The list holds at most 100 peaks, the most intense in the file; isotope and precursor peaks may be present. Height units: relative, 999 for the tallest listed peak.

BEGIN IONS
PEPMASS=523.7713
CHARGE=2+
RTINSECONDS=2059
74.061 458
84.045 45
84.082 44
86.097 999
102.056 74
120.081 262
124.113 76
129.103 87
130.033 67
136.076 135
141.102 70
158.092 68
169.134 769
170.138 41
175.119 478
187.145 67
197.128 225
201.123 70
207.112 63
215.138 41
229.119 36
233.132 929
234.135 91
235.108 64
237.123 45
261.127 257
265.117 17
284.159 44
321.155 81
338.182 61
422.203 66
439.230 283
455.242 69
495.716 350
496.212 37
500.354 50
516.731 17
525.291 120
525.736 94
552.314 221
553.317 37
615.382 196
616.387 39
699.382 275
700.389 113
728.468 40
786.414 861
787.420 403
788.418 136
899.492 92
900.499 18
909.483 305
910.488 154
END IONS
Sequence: M[Oxidation]LSFLTYR (99%)
Mods: oxidation on M1; Calculated monoisotopic mass: 1045.5267 Da; Mass error: +1.3 ppm; Share of listed intensity explained: 71%; Bond coverage: 7 of 7; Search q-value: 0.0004; Neutral mass: 1045.528 Da
Annotated peaks:
86.097	L/I immonium
233.132	a2
786.414	y6
175.119	y1
74.061	T immonium
787.420	y6 13C
439.230	y3
699.382	y5
120.081	F immonium
261.127	b2
197.128	b2-CH4SO
552.314	y4
788.418	y6 13C2
136.076	Y immonium
700.389	y5 13C
899.492	y7
234.135	a2 13C
321.155	y2-NH3
201.123	int(LS)
158.092	y1-NH3
187.145	int(LT-CO)
422.203	y3-NH3
235.108	int(SF)
207.112	int(SF-CO)
338.182	y2
237.123	int(TY-CO)
284.159	b3-CH4SO
215.138	int(LT)
553.317	y4 13C
900.499	y7 13C
265.117	int(TY)

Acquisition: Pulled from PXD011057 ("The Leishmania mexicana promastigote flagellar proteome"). Sampled organism(s): Leishmania mexicana MHOM/GT/2001/U1103. Digestion was done with trypsin. Spectrometer: Q Exactive.